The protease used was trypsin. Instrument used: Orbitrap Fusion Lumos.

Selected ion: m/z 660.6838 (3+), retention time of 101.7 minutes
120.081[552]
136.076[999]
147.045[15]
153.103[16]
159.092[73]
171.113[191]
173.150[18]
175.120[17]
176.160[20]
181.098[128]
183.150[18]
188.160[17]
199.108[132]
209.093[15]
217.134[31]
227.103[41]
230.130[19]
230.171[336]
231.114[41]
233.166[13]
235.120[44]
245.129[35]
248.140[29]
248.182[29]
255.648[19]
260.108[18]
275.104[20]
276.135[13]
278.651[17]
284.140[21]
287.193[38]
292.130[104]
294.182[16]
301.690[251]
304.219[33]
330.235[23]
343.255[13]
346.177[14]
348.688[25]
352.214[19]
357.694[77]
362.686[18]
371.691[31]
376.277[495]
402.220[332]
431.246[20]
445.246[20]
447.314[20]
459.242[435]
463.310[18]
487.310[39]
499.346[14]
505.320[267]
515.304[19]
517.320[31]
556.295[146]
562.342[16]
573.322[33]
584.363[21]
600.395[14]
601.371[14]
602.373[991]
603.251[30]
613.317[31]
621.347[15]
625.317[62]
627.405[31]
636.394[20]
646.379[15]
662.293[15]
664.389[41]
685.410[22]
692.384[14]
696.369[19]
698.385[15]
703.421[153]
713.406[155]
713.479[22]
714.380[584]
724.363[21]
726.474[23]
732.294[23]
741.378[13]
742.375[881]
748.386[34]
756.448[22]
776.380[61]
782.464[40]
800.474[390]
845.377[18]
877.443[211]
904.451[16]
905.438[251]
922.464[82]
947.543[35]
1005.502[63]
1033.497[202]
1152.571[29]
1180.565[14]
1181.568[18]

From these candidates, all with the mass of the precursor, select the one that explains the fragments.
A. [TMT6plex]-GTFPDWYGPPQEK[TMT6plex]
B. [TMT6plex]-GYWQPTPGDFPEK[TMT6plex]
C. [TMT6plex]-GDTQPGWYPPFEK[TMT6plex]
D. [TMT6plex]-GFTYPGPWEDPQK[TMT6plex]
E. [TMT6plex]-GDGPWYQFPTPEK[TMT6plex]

E; [TMT6plex]-GDGPWYQFPTPEK[TMT6plex]. The number of matched b and y ions is 3 for A, 5 for B, 4 for C, 3 for D and 16 for E.

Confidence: almost certain, 99%
Fragment matches:
| m/z | ion |
|---|---|
| 136.076 | Y immonium |
| 602.373 | y3 |
| 742.375 | b5 |
| 714.380 | a5 |
| 120.081 | F immonium |
| 376.277 | y1 |
| 459.242 | b3 |
| 800.474 | y5 |
| 230.171 | intact tag |
| 402.220 | b2 |
| 505.320 | y2 |
| 905.438 | b6 |
| 301.690 | y3²⁺ |
| 877.443 | a6 |
| 1033.497 | b7 |
| 171.113 | int PT-CO |
| 703.421 | y4 |
| 556.295 | b4 |
| 199.108 | int PT |
| 181.098 | int PT-H2O |
| 292.130 | int YQ |
| 159.092 | W immonium |
| 1005.502 | a7 |
| 227.103 | int PE |
| 782.464 | y5-H2O |
| 487.310 | y2-H2O |
| 287.193 | b1 |
| 245.129 | int FP |
| 947.543 | y6 |
| 217.134 | int FP-CO |
| 248.140 | int QF-CO |
| 1152.571 | a8 |
| 685.410 | y4-H2O |
| 584.363 | y3-H2O |
| 724.363 | b5-H2O |
| 284.140 | int PW |
| 431.246 | a3 |
| 352.214 | y4²⁺ |
| 1181.568 | b8 13C |
| 209.093 | int PE-H2O |
| 346.177 | int FPT |
| 1180.565 | b8 |
| 276.135 | int QF |
Probable co-eluting peptide: [TMT6plex]-AVVQVFEGTSGIDAK[TMT6plex] (3+, m/z 660.38): y2 447.314, b3 499.346, y3 562.342, b4 627.405, b5 726.474